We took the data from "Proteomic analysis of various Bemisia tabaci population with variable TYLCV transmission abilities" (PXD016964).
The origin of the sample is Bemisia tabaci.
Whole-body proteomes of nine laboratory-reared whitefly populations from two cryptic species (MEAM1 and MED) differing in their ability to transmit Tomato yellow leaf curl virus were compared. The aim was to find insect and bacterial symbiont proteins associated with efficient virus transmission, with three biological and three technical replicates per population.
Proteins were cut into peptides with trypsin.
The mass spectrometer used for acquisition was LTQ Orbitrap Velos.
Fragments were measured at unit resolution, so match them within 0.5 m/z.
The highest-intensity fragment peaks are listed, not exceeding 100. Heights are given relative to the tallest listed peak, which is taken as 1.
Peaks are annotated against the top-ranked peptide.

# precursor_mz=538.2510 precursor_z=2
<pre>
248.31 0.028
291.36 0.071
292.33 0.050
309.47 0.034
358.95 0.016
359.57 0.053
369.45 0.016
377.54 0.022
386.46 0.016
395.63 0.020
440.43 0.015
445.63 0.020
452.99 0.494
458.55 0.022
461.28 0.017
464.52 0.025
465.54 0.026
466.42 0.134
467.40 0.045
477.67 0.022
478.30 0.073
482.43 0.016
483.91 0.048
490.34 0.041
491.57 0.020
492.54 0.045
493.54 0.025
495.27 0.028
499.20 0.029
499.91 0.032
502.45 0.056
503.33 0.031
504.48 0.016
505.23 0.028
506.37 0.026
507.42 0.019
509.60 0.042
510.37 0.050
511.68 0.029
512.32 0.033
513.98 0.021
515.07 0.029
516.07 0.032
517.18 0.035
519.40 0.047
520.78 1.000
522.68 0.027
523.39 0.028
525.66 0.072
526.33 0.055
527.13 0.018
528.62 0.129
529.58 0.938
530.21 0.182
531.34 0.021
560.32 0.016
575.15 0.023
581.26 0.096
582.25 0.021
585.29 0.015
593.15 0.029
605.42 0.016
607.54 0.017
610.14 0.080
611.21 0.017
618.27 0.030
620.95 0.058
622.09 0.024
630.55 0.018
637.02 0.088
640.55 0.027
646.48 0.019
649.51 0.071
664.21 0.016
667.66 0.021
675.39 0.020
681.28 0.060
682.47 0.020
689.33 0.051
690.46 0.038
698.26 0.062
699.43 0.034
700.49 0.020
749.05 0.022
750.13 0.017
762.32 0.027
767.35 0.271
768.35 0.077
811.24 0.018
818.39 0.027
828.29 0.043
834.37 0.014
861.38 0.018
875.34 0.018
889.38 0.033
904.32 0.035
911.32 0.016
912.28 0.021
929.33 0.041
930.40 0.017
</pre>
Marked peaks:
466.42: y4
581.26: y5
767.35: y6
904.32: y7
452.99: y7(2+)
495.27: b4
610.14: b5
681.28: b6
828.29: b7
929.33: b8
593.15: b5-NH3
529.58: p-H2O(2+)
530.21: p-NH3(2+)
467.40: y4 M+1
611.21: b5 M+1
682.47: b6 M+1
768.35: y6 M+1
930.40: b8 M+1
First choice: GNHWDAFTK (0.99)
Modifications: none
Formula: C49H66N14O14
Theoretical neutral mass: 1074.4883 Da
Bond coverage: 7 of 8
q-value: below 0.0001
Taxon: Bemisia tabaci